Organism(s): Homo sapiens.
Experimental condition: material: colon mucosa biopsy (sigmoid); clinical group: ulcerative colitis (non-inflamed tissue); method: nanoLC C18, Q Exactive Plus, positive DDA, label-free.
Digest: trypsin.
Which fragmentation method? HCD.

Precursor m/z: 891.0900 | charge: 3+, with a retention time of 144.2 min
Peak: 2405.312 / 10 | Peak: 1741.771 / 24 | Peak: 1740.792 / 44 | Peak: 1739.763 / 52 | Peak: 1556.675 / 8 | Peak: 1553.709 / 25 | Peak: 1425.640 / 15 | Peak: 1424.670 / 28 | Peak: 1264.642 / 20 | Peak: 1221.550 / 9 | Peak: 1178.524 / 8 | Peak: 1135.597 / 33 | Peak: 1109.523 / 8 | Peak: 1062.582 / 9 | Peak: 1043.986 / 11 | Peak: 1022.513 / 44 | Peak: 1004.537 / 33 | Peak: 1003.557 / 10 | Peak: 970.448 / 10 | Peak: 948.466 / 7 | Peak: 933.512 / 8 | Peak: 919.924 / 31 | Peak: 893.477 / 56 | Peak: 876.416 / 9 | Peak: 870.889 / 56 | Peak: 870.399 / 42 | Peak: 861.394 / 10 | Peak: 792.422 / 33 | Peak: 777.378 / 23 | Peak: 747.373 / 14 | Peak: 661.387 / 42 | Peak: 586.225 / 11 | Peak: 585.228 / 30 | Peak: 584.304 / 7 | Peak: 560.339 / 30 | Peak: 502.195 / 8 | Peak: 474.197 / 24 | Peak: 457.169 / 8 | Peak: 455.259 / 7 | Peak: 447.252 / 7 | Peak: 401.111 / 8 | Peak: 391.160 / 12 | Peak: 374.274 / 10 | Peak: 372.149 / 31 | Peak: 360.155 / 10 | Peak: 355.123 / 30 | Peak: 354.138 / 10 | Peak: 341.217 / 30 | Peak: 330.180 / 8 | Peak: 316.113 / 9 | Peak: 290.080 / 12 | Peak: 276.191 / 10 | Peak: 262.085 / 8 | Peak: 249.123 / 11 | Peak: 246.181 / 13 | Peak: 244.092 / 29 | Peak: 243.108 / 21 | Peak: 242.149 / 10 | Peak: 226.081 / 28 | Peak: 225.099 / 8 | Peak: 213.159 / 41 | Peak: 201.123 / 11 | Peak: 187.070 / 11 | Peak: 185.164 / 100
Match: VIQNEFTVGEEC[Carbamidomethyl]ELETMTGEKVK selected as M+1
Confidence in the match: highly likely
PTMs: carbamidomethylation on C12
Calculated mass: 2669.2564 Da
Explained intensity: 66%
Cleavages seen: 18 of 22
Protein: Fatty acid-binding protein, liver (FABP1, P07148)
Measured neutral mass: 2670.248 Da (M+1 peak)
Fragment annotation:
Peak: 2405.312 / 10 unknown | Peak: 1741.771 / 24 unknown | Peak: 1740.792 / 44 unknown | Peak: 1739.763 / 52 y15 | Peak: 1556.675 / 8 unknown | Peak: 1553.709 / 25 y13 | Peak: 1425.640 / 15 unknown | Peak: 1424.670 / 28 y12 | Peak: 1264.642 / 20 y11 | Peak: 1221.550 / 9 unknown | Peak: 1178.524 / 8 unknown | Peak: 1135.597 / 33 y10 | Peak: 1109.523 / 8 unknown | Peak: 1062.582 / 9 unknown | Peak: 1043.986 / 11 y18++ | Peak: 1022.513 / 44 y9 | Peak: 1004.537 / 33 unknown | Peak: 1003.557 / 10 unknown | Peak: 970.448 / 10 y17++ | Peak: 948.466 / 7 unknown | Peak: 933.512 / 8 unknown | Peak: 919.924 / 31 y16++ | Peak: 893.477 / 56 y8 | Peak: 876.416 / 9 unknown | Peak: 870.889 / 56 unknown | Peak: 870.399 / 42 y15++ | Peak: 861.394 / 10 y15-H2O++ | Peak: 792.422 / 33 y7 | Peak: 777.378 / 23 unknown | Peak: 747.373 / 14 unknown | Peak: 661.387 / 42 y6 | Peak: 586.225 / 11 unknown | Peak: 585.228 / 30 unknown | Peak: 584.304 / 7 b5 | Peak: 560.339 / 30 y5 | Peak: 502.195 / 8 unknown | Peak: 474.197 / 24 unknown | Peak: 457.169 / 8 unknown | Peak: 455.259 / 7 b4 | Peak: 447.252 / 7 unknown | Peak: 401.111 / 8 unknown | Peak: 391.160 / 12 internal NEF | Peak: 374.274 / 10 y3 | Peak: 372.149 / 31 internal QNE | Peak: 360.155 / 10 unknown | Peak: 355.123 / 30 unknown | Peak: 354.138 / 10 internal QNE-H2O | Peak: 341.217 / 30 b3 | Peak: 330.180 / 8 unknown | Peak: 316.113 / 9 internal GEE | Peak: 290.080 / 12 internal EC[Carbamidomethyl] | Peak: 276.191 / 10 unknown | Peak: 262.085 / 8 internal EC[Carbamidomethyl]-CO | Peak: 249.123 / 11 internal FT | Peak: 246.181 / 13 y2 | Peak: 244.092 / 29 internal NE | Peak: 243.108 / 21 internal QN | Peak: 242.149 / 10 internal IQ | Peak: 226.081 / 28 internal NE-H2O | Peak: 225.099 / 8 unknown | Peak: 213.159 / 41 b2 | Peak: 201.123 / 11 internal TV | Peak: 187.070 / 11 internal GE | Peak: 185.164 / 100 a2